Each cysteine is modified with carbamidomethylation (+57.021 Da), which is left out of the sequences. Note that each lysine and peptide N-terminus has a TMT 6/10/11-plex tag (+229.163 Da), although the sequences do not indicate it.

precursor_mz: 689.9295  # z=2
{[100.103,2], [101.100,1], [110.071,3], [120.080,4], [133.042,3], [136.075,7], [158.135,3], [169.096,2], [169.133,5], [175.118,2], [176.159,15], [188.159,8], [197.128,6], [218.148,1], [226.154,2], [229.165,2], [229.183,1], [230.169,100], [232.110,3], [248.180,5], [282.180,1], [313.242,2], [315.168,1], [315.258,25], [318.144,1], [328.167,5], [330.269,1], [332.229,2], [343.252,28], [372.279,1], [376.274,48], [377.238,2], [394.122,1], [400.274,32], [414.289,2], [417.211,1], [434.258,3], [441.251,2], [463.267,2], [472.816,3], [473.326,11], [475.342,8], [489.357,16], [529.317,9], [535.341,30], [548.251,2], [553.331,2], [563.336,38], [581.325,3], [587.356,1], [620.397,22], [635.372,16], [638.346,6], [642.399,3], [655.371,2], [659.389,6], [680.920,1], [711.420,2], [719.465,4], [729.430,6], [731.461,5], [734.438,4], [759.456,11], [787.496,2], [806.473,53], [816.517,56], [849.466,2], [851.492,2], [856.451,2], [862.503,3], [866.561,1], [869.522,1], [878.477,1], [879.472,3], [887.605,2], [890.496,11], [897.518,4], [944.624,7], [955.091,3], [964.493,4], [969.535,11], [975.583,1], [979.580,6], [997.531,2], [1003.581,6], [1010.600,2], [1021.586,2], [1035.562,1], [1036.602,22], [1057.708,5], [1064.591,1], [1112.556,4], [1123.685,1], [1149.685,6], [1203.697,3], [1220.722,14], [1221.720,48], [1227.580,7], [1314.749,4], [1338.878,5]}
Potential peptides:
- IGYPVMLK 0.55
- IGYPVMIK 0.40
Mass alone cannot separate the I and L versions.
Precursor neutral mass: 1377.844 Da
Interpreted peaks for the first candidate: 376.274 (y1+), 489.357 (y2+), 620.397 (y3+), 719.465 (y4+), 816.517 (y5+), 979.580 (y6+), 1036.602 (y7+), 343.252 (b1+), 400.274 (b2+), 563.336 (b3+), 759.456 (b5+), 890.496 (b6+), 1003.581 (b7+), 315.258 (a1+), 372.279 (a2+), 535.341 (a3+), 731.461 (a5+), 862.503 (a6+), 975.583 (a7+), 680.920 (precursor-H2O++), 169.133 (int. PV-CO), 197.128 (int. PV), 318.144 (int. GYP), 328.167 (int. PVM), 417.211 (int. GYPV), 441.251 (int. PVML), 136.075 (Imm-Y), 230.169 (intact tag)

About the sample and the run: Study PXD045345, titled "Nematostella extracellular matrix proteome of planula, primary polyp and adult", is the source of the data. The sample was sourced from Nematostella vectensis. Experimental condition: material: decellularized mesoglea (extracellular matrix). Proteins were cut into peptides with trypsin. Measurements were performed with Q Exactive as the instrument.